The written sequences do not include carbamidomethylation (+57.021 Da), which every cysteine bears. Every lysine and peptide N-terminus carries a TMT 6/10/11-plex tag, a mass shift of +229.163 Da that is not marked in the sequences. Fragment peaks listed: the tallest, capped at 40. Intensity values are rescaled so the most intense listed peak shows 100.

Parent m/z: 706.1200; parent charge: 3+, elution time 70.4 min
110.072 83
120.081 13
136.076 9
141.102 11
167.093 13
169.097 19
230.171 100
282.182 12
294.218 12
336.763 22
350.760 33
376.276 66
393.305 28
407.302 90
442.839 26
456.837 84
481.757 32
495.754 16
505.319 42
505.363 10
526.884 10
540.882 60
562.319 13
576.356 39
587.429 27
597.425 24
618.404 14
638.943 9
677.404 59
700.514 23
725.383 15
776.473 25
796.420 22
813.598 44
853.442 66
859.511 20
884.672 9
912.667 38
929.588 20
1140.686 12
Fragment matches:
mz,ion
376.276,y1
505.319,y2
576.356,y3
677.404,y4
776.473,y5
587.429,b1
294.218,b1^2+
700.514,b2
350.760,b2^2+
813.598,b3
407.302,b3^2+
912.667,b4
456.837,b4^2+
505.363,b5^2+
540.882,b6^2+
597.425,b7^2+
859.511,y6-CH4SO
1140.686,y9-CH4SO
884.672,a4
141.102,internal PA-CO
169.097,internal PA
282.182,internal PAL
230.171,intact tag
Proposed peptide: KILVPALM[Oxidation]VTAEK (prob. 0.99)
Elemental formula: C89[13C]12H177N18[15N]3O24S
Calculated monoisotopic mass: 2115.3310 Da
Matched intensity: 68%
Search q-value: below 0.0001
Protein match: Bifunctional epoxide hydrolase 2 (Ephx2, P34914)
Position in protein: 482-494

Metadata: The specimen is from Mus musculus. Proteins were subjected to digestion with trypsin. Instrument of acquisition: Q Exactive HF.